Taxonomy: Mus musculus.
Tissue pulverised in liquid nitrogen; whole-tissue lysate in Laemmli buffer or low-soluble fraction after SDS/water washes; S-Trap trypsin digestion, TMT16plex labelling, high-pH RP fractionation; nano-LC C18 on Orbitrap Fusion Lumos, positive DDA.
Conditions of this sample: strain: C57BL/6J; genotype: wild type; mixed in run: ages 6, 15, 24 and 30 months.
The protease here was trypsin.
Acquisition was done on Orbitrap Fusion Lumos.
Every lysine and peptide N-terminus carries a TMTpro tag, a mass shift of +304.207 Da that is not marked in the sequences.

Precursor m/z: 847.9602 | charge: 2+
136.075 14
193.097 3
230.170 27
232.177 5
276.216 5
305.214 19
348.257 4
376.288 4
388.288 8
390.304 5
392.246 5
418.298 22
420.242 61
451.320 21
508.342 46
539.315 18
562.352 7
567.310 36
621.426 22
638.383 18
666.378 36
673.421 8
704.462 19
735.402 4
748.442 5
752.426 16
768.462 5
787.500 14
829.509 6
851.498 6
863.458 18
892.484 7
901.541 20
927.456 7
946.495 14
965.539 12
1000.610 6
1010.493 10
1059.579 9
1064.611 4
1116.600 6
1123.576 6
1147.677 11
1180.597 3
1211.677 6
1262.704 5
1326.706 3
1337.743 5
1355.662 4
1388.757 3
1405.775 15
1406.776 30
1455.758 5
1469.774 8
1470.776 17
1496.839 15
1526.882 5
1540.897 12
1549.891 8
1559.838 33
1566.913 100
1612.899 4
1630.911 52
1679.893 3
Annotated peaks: 305.214 whole tag; 392.246 a1; 420.242 b1; 451.320 y1; 508.342 y2; 539.315 a2; 567.310 b2; 621.426 y3; 638.383 a3; 666.378 b3; 704.462 y4-64; 768.462 y4; 851.498 y5-64; 863.458 b5-64; 927.456 b5; 965.539 y6-64; 1010.493 b6-64; 1064.611 y7-64; 1123.576 b7-64; 1180.597 b8-64; 1211.677 y8-64
Proposed peptide: DFVNM[Oxidation]M[Oxidation]LGK
ID confidence: 99%
Mods: oxidation on M5 and oxidation on M6 | Explained intensity: 40% | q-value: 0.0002 | Protein's organism: Mus musculus | Observed mass: 1693.906 Da | Stretches of unproven order: N4-M5